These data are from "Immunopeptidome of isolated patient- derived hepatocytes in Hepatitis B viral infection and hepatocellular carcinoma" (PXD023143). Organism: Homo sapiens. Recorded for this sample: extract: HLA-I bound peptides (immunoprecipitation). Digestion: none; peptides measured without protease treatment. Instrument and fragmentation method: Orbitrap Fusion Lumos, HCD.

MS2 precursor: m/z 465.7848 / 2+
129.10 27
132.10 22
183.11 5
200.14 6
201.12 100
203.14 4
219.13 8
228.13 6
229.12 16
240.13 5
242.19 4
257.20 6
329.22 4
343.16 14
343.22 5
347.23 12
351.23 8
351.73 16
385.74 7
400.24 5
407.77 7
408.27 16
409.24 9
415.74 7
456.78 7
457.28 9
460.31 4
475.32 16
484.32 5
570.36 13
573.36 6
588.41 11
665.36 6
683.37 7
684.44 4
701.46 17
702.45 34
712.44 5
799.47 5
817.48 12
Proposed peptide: DLNLKKSL - secure
Mods: none
Theoretical neutral mass: 929.5546 Da
Species: Homo sapiens
Neutral mass: 929.555 Da
Fragment ions: y(1) (132.10), internal LN-28 (200.14), a(2) (201.12), y(2) (219.13), internal LN (228.13), b(2) (229.12), internal LK (242.19), internal KK (257.20), y(3)-18 (329.22), b(3) (343.16), y(6)-17^2+ (343.22), y(3) (347.23), y(6)^2+ (351.73), b(7)^2+ (400.24), y(7)^2+ (408.27), precursor-18^2+ (456.78), precursor-17^2+ (457.28), y(4) (475.32), internal NLKK (484.32), y(5) (588.41), y(6)-18 (684.44), y(6) (702.45), b(6) (712.44), b(7) (799.47)